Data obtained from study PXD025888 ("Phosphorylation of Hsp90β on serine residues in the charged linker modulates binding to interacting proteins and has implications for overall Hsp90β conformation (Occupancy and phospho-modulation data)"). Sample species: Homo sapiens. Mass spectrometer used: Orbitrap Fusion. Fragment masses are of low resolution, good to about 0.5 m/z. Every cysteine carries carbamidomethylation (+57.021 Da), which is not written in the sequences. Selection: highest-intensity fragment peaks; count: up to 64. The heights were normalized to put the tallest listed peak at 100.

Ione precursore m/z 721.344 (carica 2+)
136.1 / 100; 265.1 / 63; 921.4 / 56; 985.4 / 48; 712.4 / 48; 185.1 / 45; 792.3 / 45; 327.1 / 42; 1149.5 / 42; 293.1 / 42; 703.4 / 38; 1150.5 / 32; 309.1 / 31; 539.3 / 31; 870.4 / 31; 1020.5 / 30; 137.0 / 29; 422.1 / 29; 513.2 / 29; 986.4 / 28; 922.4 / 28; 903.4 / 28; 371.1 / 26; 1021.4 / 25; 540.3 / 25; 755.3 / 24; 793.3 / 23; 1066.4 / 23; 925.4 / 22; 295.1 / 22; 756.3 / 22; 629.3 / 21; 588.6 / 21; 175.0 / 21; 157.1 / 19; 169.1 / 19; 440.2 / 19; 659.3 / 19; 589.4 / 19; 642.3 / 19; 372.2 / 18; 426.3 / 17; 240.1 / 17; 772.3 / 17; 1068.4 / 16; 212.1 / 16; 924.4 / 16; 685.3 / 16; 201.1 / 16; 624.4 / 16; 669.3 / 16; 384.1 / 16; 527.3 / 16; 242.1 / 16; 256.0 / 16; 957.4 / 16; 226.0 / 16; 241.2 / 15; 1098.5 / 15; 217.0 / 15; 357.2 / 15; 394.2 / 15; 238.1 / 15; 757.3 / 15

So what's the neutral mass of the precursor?
That works out to 1440.673 Da: (m/z − 1.00728) × 2.

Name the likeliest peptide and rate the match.
QGGTLDDLEEQAR(+10.01) (prob. 99%)

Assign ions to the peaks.
| m/z | ion |
|---|---|
| 185.1 | y1 |
| 256.0 | y2 |
| 384.1 | y3 |
| 513.2 | y4 |
| 642.3 | y5 |
| 755.3 | y6 |
| 870.4 | y7 |
| 985.4 | y8 |
| 1098.5 | y9 |
| 238.1 | y2-H2O |
| 624.4 | y5-H2O |
| 169.1 | b2-NH3 |
| 226.0 | b3-NH3 |
| 327.1 | b4-NH3 |
| 440.2 | b5-NH3 |
| 669.3 | b7-H2O |
| 712.4 | parent-H2O++ |
| 986.4 | y8 isotope |

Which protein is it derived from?
Inhibitor of nuclear factor kappa-B kinase subunit beta (IKBKB, O14920), residues 556 to 568.

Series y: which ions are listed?
y1, y2, y3, y4, y5, y6, y7, y8 and y9.